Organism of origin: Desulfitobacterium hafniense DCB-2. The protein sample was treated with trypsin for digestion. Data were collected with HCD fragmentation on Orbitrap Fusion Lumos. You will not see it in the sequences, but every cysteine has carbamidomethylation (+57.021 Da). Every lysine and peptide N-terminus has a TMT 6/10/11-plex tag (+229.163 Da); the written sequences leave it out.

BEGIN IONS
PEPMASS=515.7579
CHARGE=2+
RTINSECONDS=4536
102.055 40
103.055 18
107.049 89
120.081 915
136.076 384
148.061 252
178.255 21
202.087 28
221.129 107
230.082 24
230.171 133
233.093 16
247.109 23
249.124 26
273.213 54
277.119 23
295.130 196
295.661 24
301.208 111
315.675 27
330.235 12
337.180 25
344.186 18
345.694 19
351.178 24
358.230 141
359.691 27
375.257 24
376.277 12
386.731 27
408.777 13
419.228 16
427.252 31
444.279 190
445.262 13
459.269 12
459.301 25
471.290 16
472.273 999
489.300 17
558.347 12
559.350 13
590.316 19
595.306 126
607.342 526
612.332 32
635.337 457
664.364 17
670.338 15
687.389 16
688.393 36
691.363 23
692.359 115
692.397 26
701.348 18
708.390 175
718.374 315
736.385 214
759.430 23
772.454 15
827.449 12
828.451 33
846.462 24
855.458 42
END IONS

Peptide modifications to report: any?
Nope.

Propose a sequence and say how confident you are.
AGNYTFE [99%]

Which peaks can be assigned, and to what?
102.055 [immonium E], 120.081 [immonium F], 136.076 [immonium Y], 148.061 [y_1], 221.129 [TF-CO internal], 230.171 [cleaved tag], 249.124 [TF internal], 273.213 [a_1], 277.119 [y_2-H2O], 295.130 [y_2], 301.208 [b_1], 330.235 [a_2], 358.230 [b_2], 444.279 [a_3], 472.273 [b_3], 607.342 [a_4], 635.337 [b_4], 708.390 [a_5], 718.374 [b_5-H2O], 736.385 [b_5]